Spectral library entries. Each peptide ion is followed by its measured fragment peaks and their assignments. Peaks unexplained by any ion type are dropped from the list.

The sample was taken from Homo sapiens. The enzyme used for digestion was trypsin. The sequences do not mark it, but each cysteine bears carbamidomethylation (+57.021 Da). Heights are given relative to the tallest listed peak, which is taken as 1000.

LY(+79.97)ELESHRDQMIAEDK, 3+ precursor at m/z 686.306
x:486.1664; relInt:488; ion:b3+
x:575.3082; relInt:445; ion:y5+
x:599.2552; relInt:323; ion:b4+
x:621.7983; relInt:674; ion:y10++
x:648.6168; relInt:394; ion:y15+++
x:680.3051; relInt:1000; ion:p-H2O+++
x:720.8331; relInt:388; ion:y12-H2O++
x:721.3369; relInt:418; ion:y12-NH3++
x:786.3821; relInt:407; ion:y13++
x:850.8950; relInt:844; ion:y14++
x:898.3936; relInt:879; ion:b14++
x:955.9125; relInt:289; ion:b15++
x:963.8994; relInt:332; ion:y15-NH3++
x:972.4213; relInt:698; ion:y15++
Conf.: 99%